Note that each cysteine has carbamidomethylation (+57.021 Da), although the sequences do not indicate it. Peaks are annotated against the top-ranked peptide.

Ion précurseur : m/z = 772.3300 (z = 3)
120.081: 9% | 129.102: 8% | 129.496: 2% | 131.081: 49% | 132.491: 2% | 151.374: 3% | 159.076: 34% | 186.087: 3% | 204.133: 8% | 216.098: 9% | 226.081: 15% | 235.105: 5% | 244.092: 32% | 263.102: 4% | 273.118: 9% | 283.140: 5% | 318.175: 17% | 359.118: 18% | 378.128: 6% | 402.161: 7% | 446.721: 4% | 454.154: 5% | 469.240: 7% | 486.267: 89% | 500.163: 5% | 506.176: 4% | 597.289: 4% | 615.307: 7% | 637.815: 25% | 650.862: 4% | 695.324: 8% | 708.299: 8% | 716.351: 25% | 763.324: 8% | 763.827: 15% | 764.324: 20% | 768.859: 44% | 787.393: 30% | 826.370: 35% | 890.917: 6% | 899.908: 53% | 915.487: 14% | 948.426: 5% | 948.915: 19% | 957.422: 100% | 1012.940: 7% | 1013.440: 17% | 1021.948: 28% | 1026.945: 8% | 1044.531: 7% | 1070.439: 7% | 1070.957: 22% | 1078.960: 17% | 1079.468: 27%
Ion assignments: 204.133 -> y2; 318.175 -> y3; 486.267 -> y5; 615.307 -> y6; 716.351 -> y7; 787.393 -> y8; 915.487 -> y9; 1044.531 -> y10; 637.815 -> y12++; 695.324 -> y13++; 768.859 -> y14++; 826.370 -> y15++; 899.908 -> y16++; 957.422 -> y17++; 1021.948 -> y18++; 1078.960 -> y19++; 159.076 -> b2; 273.118 -> b3; 402.161 -> b4; 129.102 -> y1-H2O; 469.240 -> y5-NH3; 597.289 -> y6-H2O; 890.917 -> y16-H2O++; 948.426 -> y17-H2O++; 948.915 -> y17-NH3++; 1012.940 -> y18-H2O++; 1013.440 -> y18-NH3++; 1070.439 -> y19-NH3++; 500.163 -> b5-NH3; 131.081 -> a2; 186.087 -> AN internal; 216.098 -> NE-CO internal; 226.081 -> NE-H2O internal; 235.105 -> DF-CO internal; 244.092 -> NE internal; 263.102 -> DF internal; 283.140 -> PAN internal; 359.118 -> NED internal; 378.128 -> DFD internal; 120.081 -> immonium F; 1079.468 -> y19++ iso1
Candidates:
1. SANEDFDFDTEEKATEPANGK | 90%
Modified residues: none
Molecular formula: C97H143N25O41
Calculated monoisotopic mass: 2313.9873 Da
Matched intensity: 89%
Protein: Putative ankyrin repeat domain-containing protein 26-like protein (ANKRD26P1, Q6NSI1)
Residues: 280-300
Measured neutral mass: 2313.968 Da
Order taken from the database: S1-A2, T10-E11, P17-A18, G20-K21

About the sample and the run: Species: Homo sapiens. Fragmentation mode: HCD.